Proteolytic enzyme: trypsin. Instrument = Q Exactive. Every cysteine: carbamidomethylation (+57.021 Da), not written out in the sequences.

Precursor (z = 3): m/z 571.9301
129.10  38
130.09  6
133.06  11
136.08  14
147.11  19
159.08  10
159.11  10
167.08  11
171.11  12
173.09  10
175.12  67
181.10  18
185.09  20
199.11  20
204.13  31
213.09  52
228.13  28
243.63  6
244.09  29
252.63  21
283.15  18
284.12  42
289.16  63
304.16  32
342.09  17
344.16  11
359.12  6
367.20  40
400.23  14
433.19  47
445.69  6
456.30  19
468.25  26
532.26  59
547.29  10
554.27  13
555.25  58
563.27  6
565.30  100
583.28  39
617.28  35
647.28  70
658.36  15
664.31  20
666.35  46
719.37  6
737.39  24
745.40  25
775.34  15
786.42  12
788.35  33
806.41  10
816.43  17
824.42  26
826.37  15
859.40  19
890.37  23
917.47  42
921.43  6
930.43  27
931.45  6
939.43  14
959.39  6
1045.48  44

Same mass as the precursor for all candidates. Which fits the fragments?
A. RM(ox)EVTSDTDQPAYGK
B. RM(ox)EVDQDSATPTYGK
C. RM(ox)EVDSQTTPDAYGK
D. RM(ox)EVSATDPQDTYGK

It is B, RM(ox)EVDQDSATPTYGK. Series b and y, matched ions: 5 for A, 15 for B, 6 for C and 6 for D.

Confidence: very strong
Matched peaks: 147.11 -> y1, 204.13 -> y2, 367.20 -> y3, 468.25 -> y4, 565.30 -> y5, 283.15 -> y5^2+, 666.35 -> y6, 737.39 -> y7, 824.42 -> y8, 433.19 -> b3, 532.26 -> b4, 647.28 -> b5, 775.34 -> b6, 890.37 -> b7, 445.69 -> b7^2+, 129.10 -> y1-18, 130.09 -> y1-17, 547.29 -> y5-18, 719.37 -> y7-18, 806.41 -> y8-18, 921.43 -> y9-18, 583.28 -> b5-64, 826.37 -> b7-64, 959.39 -> b8-18, 359.12 -> int(DQD), 136.08 -> imm. Y